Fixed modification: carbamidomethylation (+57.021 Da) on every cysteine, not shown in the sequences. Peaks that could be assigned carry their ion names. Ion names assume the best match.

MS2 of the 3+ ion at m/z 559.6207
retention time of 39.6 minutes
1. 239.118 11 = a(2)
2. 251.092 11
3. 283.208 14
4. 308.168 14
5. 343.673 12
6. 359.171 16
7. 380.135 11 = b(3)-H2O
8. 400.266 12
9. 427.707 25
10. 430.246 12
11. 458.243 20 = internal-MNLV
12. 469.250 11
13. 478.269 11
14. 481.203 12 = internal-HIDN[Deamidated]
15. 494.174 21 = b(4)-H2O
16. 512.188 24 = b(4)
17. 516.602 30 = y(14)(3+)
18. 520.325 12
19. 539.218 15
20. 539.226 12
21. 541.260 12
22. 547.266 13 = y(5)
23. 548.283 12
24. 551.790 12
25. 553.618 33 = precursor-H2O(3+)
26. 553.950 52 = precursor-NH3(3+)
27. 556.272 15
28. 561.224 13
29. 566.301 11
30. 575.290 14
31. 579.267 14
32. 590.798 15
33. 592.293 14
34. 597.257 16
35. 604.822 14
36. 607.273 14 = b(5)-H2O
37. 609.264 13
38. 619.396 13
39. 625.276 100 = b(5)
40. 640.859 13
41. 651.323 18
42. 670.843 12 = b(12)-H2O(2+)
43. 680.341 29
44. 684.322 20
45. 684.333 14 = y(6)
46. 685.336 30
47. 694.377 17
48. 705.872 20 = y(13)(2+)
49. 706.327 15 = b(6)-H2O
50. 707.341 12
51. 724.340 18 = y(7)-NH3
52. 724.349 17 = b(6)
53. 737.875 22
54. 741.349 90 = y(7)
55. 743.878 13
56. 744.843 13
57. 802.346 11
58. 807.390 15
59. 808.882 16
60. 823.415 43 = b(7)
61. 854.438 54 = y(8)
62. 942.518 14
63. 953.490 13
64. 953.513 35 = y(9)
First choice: EHMNLVVIGHIDN[Deamidated]GK, moderate, 75%
Observed mass: 1675.840 Da

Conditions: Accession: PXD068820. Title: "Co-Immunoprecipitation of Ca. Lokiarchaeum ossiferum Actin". Biological source: Candidatus Lokiarchaeum ossiferum. Mild formaldehyde crosslinking, detergent lysis, anti-Lokiactin or IgG magnetic-bead IP; on-bead LysC/trypsin digestion, C18 StageTips; nanoLC (Aurora C18, 60 min gradient) on timsTOF HT in DDA-PASEF mode; FragPipe label-free quantification. Sample conditions: material: formaldehyde-crosslinked cell lysate; treatment: anti-Lokiactin antibody pull-down; extract: immunoprecipitation, on-bead digest. Enzymatic digestion was performed using trypsin. Mass spectrometer used: timsTOF HT.